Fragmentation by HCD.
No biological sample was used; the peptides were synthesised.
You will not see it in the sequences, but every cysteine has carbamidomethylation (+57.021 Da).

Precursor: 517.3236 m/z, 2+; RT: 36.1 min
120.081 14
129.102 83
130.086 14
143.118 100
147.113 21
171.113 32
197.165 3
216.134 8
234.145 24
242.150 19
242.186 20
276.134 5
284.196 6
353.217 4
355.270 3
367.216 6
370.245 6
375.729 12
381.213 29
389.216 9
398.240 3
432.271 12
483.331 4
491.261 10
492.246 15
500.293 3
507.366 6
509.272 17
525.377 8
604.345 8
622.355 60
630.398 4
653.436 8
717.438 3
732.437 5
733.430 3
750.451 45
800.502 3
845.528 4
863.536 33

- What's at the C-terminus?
  Lysine, K.

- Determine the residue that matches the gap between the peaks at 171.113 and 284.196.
  They sit 113.083 apart, and that matches leucine or isoleucine (L/I) (residue mass 113.084).

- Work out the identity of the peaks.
  147.113 = y(1)+ +K, 234.145 = y(2)+ +S, 381.213 = y(3)+ +F, 509.272 = y(4)+ +Q, 622.355 = y(5)+ +L, 750.451 = y(6)+ +K, 375.729 = y(6)++, 863.536 = y(7)+ +L, 432.271 = y(7)++, 171.113 = b(2)+ +GI, 284.196 = b(3)+ +L, 525.377 = b(5)+ +KL, 653.436 = b(6)+ +Q, 800.502 = b(7)+ +F, 129.102 = y(1)-H2O+, 130.086 = y(1)-NH3+, 216.134 = y(2)-H2O+, 491.261 = y(4)-H2O+, 492.246 = y(4)-NH3+, 604.345 = y(5)-H2O+, 732.437 = y(6)-H2O+, 733.430 = y(6)-NH3+, 367.216 = y(6)-NH3++, 845.528 = y(7)-H2O+, 507.366 = b(5)-H2O+, 143.118 = a(2)+, 242.150 = internal LQ, 242.186 = internal LK, 276.134 = internal QF, 355.270 = internal ILK, 370.245 = internal KLQ, 389.216 = internal LQF, 483.331 = internal LKLQ, 120.081 = immonium F

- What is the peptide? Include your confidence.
  1. GILKLQFSK (0.99)

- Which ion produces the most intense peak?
  Identity of m/z 143.118: a(2)+ - the first 2 residues (GI), charge 1+, minus CO.